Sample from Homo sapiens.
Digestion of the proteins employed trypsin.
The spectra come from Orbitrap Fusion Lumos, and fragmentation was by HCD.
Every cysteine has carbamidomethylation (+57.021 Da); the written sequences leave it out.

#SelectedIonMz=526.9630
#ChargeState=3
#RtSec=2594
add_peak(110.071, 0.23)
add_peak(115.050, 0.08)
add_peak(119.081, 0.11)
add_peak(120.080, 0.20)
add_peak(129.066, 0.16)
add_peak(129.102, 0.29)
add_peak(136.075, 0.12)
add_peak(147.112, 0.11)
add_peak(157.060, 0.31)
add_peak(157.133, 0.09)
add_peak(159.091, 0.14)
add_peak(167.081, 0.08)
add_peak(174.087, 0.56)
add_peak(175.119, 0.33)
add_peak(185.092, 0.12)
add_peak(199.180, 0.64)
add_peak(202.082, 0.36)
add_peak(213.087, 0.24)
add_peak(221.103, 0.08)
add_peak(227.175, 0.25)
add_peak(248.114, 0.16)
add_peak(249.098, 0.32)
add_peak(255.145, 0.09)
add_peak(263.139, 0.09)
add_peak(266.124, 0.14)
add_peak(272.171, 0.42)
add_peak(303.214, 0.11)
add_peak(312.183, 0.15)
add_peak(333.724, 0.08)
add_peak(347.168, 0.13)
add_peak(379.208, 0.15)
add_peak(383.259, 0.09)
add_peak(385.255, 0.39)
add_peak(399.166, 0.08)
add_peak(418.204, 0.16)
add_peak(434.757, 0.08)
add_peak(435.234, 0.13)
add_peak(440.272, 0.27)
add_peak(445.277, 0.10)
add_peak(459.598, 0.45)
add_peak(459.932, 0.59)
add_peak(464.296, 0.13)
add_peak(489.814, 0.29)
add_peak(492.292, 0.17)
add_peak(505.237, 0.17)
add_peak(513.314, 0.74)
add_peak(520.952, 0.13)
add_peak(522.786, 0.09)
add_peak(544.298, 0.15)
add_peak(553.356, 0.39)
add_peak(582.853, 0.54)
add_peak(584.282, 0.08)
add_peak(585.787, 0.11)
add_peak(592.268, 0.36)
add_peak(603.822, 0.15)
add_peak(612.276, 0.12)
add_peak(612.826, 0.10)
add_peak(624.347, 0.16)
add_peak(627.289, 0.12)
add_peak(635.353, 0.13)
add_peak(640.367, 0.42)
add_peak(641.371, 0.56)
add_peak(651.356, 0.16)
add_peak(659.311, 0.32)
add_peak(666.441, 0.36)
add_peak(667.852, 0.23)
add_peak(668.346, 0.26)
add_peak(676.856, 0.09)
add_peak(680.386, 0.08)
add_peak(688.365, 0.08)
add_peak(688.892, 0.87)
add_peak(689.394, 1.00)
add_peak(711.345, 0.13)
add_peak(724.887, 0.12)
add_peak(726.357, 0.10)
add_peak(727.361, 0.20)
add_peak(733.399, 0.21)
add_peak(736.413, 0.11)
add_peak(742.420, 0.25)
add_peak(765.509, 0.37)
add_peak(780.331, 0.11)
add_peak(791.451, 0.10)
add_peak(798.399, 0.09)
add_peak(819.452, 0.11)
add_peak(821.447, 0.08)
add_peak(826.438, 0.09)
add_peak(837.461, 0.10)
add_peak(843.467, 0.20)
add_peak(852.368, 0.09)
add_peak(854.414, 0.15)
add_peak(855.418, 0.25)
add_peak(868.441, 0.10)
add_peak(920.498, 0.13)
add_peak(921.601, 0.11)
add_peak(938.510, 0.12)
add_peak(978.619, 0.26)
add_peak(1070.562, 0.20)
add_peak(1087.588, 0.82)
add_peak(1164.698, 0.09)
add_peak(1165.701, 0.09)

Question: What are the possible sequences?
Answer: LLQHPFTTQQLPR, probability 0.99

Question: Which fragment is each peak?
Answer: 110.071 imm. H, 120.080 imm. F, 175.119 y1, 199.180 a2, 227.175 b2, 255.145 y2-NH3, 272.171 y2, 379.208 int LQH, 385.255 y3, 464.296 a4, 492.292 b4, 513.314 y4, 544.298 y9++, 603.822 y10-H2O++, 612.826 y10++, 624.347 y5-NH3, 641.371 y5, 667.852 y11-H2O++, 668.346 y11-NH3++, 676.856 y11++, 724.887 y12-NH3++, 733.399 y12++, 736.413 b6, 742.420 y6, 819.452 b7-H2O, 826.438 y7-NH3, 837.461 b7, 843.467 y7, 920.498 b8-H2O, 938.510 b8, 1070.562 y9-NH3, 1087.588 y9